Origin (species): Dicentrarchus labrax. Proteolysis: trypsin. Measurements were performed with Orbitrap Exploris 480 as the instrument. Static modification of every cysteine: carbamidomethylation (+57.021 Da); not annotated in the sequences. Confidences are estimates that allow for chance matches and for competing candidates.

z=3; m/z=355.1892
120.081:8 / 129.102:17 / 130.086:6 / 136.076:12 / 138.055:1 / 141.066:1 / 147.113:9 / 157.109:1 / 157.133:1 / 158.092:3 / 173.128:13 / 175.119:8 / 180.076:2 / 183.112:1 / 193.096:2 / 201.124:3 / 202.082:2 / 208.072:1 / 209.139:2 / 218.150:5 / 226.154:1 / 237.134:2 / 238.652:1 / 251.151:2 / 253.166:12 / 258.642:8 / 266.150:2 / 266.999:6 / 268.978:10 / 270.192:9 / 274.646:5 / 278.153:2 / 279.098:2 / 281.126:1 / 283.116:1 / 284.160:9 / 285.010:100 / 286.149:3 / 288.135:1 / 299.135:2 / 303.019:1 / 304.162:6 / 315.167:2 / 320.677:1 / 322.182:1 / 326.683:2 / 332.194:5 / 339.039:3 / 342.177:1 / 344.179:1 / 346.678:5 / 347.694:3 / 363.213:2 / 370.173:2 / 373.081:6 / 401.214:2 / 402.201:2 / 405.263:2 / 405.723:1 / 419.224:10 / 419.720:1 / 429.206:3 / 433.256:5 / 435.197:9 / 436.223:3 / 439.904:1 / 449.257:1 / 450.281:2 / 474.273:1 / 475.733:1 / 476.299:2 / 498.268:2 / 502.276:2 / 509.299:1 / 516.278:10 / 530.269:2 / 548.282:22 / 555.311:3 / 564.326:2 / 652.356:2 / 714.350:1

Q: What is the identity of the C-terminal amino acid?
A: Lysine, i.e. K.

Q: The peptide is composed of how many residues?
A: It has 9 residues.

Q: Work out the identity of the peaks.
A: 129.102 -> y1-18, 130.086 -> y1-17, 136.076 -> imm. Y, 147.113 -> y1, 201.124 -> y2-17, 218.150 -> y2, 253.166 -> b2-17, 258.642 -> y5^2, 270.192 -> b2, 274.646 -> b4^2, 281.126 -> PSN-18 internal, 299.135 -> PSN internal, 315.167 -> y3-17, 332.194 -> y3, 370.173 -> PSNA internal, 401.214 -> y4-18, 402.201 -> y4-17, 405.263 -> a3, 419.224 -> y4, 433.256 -> b3, 435.197 -> RYD internal, 475.733 -> y8^2, 498.268 -> y5-18, 516.278 -> y5, 530.269 -> b4-18, 548.282 -> b4

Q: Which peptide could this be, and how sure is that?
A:
- LRYDPSNAK	almost certain, 99%

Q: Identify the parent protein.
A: Carbonic anhydrase (cahz, A0A8P4KG53), residues 49 to 57.

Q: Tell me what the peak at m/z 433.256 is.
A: For m/z 433.256, the assignment is b3: the first 3 residues (LRY), charge 1+.

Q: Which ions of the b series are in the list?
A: b2, b3 and b4.